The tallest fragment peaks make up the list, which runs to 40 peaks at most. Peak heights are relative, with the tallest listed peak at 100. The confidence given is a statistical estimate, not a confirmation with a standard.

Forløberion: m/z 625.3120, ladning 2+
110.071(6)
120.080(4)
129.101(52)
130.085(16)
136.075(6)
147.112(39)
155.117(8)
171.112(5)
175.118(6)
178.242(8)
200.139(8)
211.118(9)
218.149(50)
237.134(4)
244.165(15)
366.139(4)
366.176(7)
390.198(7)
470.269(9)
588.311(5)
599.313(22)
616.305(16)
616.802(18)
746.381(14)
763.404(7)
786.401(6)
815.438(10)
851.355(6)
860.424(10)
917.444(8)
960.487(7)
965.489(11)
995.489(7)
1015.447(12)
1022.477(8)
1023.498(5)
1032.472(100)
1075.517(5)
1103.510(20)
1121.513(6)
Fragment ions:
* 147.112 = y1 +K
* 218.149 = y2 +A
* 390.198 = y4 +GD
* 1022.477 = y9
* 470.269 = b4
* 599.313 = b5 +E
* 746.381 = b6 +F
* 860.424 = b7 +N
* 917.444 = b8 +G
* 1032.472 = b9 +D
* 1103.510 = b10 +A
* 129.101 = y1-H2O
* 130.085 = y1-NH3
* 200.139 = y2-H2O
* 211.118 = b2-NH3
* 1015.447 = b9-NH3
* 1075.517 = a10
* 616.305 = precursor-H2O²⁺
* 616.802 = precursor-NH3²⁺
* 120.080 = Imm-F
Putative peptide: ARLEEFNGDAK
Posterior probability: 99%
Backbone bonds with an ion: 8 of 10 | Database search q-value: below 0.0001 | Precursor neutral mass: 1248.609 Da | Residues whose order the peaks leave open: A1-R2, L3-E4

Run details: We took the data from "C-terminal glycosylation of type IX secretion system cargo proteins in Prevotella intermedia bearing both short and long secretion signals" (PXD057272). Source organism: Prevotella intermedia ATCC 25611 = DSM 20706. Sample details: strain: ATCC 25611; medium: brain-heart infusion and tryptic soy broth with hemin, vitamin K and cysteine; time: 24 h growth. Protease for the digest: trypsin. The mass spectrometer was Orbitrap Fusion Lumos.